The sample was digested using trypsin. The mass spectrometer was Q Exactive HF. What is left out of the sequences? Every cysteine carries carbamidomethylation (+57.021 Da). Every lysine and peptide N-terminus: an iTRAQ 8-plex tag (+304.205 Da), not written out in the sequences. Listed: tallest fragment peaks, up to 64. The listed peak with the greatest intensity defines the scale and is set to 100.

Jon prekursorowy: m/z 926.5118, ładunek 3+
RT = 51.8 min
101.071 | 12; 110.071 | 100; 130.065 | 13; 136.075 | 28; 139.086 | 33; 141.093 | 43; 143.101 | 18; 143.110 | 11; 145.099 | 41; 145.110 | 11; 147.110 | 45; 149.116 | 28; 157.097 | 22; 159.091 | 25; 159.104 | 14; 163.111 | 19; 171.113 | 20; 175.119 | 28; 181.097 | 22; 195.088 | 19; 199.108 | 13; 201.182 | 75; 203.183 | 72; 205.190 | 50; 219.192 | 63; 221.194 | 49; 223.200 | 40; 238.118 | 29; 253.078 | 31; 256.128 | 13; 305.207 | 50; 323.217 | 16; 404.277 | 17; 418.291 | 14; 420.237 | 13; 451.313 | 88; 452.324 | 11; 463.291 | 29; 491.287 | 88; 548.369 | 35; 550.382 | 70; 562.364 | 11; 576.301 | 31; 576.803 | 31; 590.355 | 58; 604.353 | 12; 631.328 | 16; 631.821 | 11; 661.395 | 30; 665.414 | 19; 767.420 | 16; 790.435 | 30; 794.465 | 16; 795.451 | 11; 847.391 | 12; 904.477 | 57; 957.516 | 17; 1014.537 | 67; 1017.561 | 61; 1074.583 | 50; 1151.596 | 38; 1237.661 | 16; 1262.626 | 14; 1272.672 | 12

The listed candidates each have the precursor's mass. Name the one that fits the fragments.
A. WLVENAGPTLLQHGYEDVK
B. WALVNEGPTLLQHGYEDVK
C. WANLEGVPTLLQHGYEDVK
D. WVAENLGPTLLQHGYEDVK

Best fit: D

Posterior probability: 0.99
What each peak is: [(101.07, "immonium Q"), (110.07, "immonium H"), (136.08, "immonium Y"), (159.09, "immonium W"), (171.11, "internal VA"), (181.10, "internal PT-H2O"), (195.09, "internal HG"), (199.11, "internal PT"), (238.12, "internal GPT-H2O"), (256.13, "internal GPT"), (451.31, "y1"), (463.29, "a1"), (491.29, "b1"), (550.38, "y2"), (562.36, "a2"), (576.30, "y7++"), (576.80, "y7++ iso1"), (590.36, "b2"), (631.33, "y8-H2O++"), (631.82, "y8-NH3++"), (661.40, "b3"), (665.41, "y3"), (790.44, "b4"), (904.48, "b5"), (957.52, "y5"), (1014.54, "y6"), (1017.56, "b6"), (1074.58, "b7"), (1151.60, "y7"), (1262.63, "y8-NH3"), (1272.67, "b9")]